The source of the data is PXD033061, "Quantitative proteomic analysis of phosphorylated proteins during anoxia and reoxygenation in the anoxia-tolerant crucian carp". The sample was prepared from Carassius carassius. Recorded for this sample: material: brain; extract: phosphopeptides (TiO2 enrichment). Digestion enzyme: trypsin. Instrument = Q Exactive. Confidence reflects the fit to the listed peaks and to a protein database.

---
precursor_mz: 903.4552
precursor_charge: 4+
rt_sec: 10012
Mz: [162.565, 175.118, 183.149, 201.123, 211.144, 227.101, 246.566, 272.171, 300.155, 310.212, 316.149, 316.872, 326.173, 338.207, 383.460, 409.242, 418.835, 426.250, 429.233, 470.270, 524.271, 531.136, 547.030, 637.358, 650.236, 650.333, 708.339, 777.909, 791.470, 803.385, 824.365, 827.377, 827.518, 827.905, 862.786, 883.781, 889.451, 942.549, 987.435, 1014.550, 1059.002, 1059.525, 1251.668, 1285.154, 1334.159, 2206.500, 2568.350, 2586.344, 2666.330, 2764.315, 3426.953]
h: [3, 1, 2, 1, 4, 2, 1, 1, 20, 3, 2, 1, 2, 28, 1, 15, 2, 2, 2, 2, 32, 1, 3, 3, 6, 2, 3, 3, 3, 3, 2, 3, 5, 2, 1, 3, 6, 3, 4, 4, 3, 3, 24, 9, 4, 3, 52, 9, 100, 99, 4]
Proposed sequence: (-17.03)-QLLADLPLPPELLGIAPGS(+79.97)PHS(+79.97)PPDDKKTPTPR
Reliability: 0.90
Also possible: none
Precursor error: +0.9 ppm; Intensity explained: 74%; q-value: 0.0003; Residues whose order the peaks leave open: Q1-L3, P7-L8, P10-A16, P17-S22, P23-D25, K27-T29, P30-T31
Marked peaks: 175.118: y1; 183.149: int LP-CO; 211.144: int LP; 227.101: int PE; 272.171: y2; 300.155: int LAD; 310.212: a3; 326.173: int DLP; 338.207: b3; 409.242: b4; 470.270: y4; 524.271: b5; 637.358: b6; 777.909: y14-H3PO4^2+; 827.518: y7; 942.549: y8; 987.435: y17^2+; 1059.002: y20-H3PO4^2+; 1251.668: y11; 1285.154: y24-H3PO4^2+; 1334.159: y24^2+; 2666.330: y25-H3PO4; 2764.315: y25